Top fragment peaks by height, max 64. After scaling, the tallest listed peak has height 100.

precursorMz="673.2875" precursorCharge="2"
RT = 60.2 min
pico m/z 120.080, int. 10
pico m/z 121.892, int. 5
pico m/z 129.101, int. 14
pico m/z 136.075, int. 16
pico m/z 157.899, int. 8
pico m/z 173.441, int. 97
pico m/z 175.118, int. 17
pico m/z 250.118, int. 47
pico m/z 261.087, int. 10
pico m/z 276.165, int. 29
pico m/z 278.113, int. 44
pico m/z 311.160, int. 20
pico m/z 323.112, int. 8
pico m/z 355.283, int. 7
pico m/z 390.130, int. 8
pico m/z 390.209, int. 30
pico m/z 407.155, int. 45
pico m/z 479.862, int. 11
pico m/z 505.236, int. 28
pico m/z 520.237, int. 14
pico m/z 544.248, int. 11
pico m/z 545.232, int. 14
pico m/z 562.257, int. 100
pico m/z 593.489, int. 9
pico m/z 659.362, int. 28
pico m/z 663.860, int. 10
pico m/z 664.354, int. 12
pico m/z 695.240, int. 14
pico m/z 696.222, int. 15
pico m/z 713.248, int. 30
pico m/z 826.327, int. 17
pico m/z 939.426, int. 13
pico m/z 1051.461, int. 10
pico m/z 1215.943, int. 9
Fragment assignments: 136.075 -> immonium Y, 175.118 -> y1, 250.118 -> a2, 261.087 -> b2-NH3, 276.165 -> y2, 278.113 -> b2, 390.130 -> b3-NH3, 390.209 -> y3, 407.155 -> b3, 505.236 -> y4, 520.237 -> b4, 544.248 -> y5-H2O, 545.232 -> y5-NH3, 562.257 -> y5, 695.240 -> y6-H2O, 696.222 -> y6-NH3, 713.248 -> y6, 826.327 -> y7, 939.426 -> y8
Candidates, best first:
1) NYELLC[Trioxidation]GDNTR	90%
Chemical formula: C53H84N16O23S
Monoisotopic mass: 1344.5616 Da
Precursor error: -0.9 ppm
Matched intensity: 66%
From protein: Serotransferrin (TF, Q29443)
Protein positions: 245-255
Protein's organism: Bos taurus
Neutral mass: 1344.560 Da

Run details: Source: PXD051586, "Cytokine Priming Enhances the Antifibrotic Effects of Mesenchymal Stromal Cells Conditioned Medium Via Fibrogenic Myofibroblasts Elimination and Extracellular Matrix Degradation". Sample source (organism): Homo sapiens. Conditioned medium concentrated on 3 kDa filters, protein quantified by Bradford, trypsin digestion; label-free LC-MS/MS on Ultimate 3000 HPLC with Orbitrap Fusion; Mascot search against human SwissProt. The sample: strain: adipose-derived mesenchymal stromal cells; material: conditioned medium; treatment: none (resting); extract: proteins retained on 3 kDa filter. Digest: trypsin. Mass spectrometer: Orbitrap Fusion.